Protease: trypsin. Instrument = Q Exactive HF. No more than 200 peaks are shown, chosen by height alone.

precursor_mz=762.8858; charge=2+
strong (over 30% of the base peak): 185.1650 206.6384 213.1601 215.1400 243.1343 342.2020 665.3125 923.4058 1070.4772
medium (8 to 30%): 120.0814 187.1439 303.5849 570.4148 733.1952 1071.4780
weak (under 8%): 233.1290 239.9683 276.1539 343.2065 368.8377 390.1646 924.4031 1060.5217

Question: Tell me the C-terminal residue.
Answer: Lysine, symbol K.

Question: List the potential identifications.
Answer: {"VIEIFGSNPYEEK": "high, 99%"}

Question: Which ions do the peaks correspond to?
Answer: 120.0814 (imm. F); 185.1650 (a2+); 213.1601 (b2+); 215.1400 (int. IE-CO); 243.1343 (int. IE); 276.1539 (y2+); 342.2020 (b3+); 343.2065 (b3+ isotope); 390.1646 (int. PYE); 665.3125 (y5+); 923.4058 (y8+); 924.4031 (y8+ isotope); 1070.4772 (y9+); 1071.4780 (y9+ isotope)

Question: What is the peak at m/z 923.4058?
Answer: You are looking at y8+ at m/z 923.4058, which corresponds to the last 8 residues (GSNPYEEK), charge 1+.